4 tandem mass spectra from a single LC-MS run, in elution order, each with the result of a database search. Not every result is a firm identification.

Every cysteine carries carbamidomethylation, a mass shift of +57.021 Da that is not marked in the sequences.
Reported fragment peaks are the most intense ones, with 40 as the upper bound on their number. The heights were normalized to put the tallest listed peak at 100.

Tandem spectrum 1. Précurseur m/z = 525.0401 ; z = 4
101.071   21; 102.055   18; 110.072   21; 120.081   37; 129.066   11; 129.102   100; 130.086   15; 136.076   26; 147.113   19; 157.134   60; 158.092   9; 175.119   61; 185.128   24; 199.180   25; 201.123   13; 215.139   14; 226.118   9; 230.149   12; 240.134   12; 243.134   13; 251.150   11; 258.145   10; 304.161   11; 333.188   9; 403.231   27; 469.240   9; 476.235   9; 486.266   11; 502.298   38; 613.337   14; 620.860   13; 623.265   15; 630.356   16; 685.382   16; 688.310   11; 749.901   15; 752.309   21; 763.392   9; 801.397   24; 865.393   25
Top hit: TKQQIEEQRVQVQVVER (99%)
Modified residues: none
Error: -1.2 ppm
Species: Homo sapiens
Assigned peaks:
- y1, 175.12
- y4, 502.30
- y3, 403.23
- imm(Q), 101.07
- imm(E), 102.06
- y11(2+), 685.38
- y5, 630.36
- y12(2+), 749.90
- y10(2+), 620.86
- b2, 230.15
- b4, 486.27
- y2, 304.16
- y1-NH3, 158.09
- b4-NH3, 469.24

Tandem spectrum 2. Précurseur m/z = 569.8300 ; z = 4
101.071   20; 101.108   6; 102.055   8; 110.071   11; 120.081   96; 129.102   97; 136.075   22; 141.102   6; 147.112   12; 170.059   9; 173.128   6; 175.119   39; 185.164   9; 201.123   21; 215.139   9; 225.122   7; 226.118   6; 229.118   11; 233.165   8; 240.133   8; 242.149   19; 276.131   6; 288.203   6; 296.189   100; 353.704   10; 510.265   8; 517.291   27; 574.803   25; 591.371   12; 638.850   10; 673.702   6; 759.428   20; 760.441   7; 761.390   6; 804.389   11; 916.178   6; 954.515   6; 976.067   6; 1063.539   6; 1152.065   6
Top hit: KLQFLELQKDLVDDFRIR (90%)
Modified residues: none
Error: +9.7 ppm
Species: Homo sapiens
Assigned peaks:
- y4(2+), 296.19
- imm(F), 120.08
- y1, 175.12
- y8(2+), 517.29
- y9(2+), 574.80
- int DL-CO, 201.12
- imm(Q), 101.07
- b6, 759.43
- int LQ, 242.15
- y4, 591.37
- int DL, 229.12
- y6-NH3, 804.39
- y10(2+), 638.85
- y5(2+), 353.70
- imm(E), 102.06
- a1, 101.11
- int QF, 276.13
- y2, 288.20

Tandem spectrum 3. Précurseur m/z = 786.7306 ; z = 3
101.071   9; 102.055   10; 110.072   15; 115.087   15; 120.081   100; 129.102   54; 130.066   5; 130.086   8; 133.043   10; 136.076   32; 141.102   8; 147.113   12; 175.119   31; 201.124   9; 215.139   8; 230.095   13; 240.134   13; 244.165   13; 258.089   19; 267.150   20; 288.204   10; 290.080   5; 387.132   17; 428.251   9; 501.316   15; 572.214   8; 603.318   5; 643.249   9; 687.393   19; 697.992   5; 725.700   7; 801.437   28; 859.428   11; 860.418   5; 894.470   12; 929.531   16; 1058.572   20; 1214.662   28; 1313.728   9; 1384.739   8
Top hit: (+42.01)-AAPCEGQAFAVGVEKNWGAVVR (90%)
Modified residues: acetylation on the N-terminus
Error: +4.8 ppm
Species: Homo sapiens
Assigned peaks:
- imm(F), 120.08
- y1, 175.12
- y11, 1214.66
- y7, 801.44
- y9, 1058.57
- int PC, 258.09
- y6, 687.39
- int PCE, 387.13
- y8, 929.53
- y5, 501.32
- int PC-CO, 230.10
- y17(2+), 894.47
- imm(E), 102.06
- imm(C(cam)), 133.04
- imm(Q), 101.07
- y12, 1313.73
- int PCEGQA, 643.25
- int PCEGQ, 572.21
- int CE, 290.08

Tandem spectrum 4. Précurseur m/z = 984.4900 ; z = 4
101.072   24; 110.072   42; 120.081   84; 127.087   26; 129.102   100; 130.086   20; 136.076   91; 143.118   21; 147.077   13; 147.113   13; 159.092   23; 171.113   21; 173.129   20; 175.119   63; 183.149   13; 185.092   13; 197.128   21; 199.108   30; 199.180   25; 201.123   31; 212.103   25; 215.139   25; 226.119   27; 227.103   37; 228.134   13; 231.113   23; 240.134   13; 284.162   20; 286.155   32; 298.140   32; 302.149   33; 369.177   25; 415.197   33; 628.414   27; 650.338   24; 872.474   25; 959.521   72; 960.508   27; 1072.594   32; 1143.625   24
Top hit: VWELGGCANKEVLDYSTPTTNGTPEAALSEDINLIR as its M+1 isotope (50%); alternatively VWELGGCANKEVLDYSTPTTN(+0.98)GTPEAALSEDINLIR (5%); alternatively anything else (45%)
Assigned peaks (first sequence):
- imm(Y), 136.08
- y8, 959.52
- y1, 175.12
- b3, 415.20
- int PEA, 298.14
- y9, 1072.59
- b2, 286.16
- y5, 628.41
- int PEAA, 369.18
- y7, 872.47
- y10, 1143.63
- imm(W), 159.09
- int LGG, 228.13

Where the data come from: Species of origin: Homo sapiens. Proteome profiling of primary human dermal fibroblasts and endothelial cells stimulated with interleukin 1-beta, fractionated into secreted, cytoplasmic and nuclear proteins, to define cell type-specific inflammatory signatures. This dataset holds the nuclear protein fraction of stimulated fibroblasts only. Recorded for this sample: material: fibroblast cells; treatment: interleukin 1-beta; extract: nuclear protein fraction; method: data-dependent LC-MS/MS, Q Exactive, label-free. The protein sample was treated with trypsin for digestion. Fragmentation = HCD.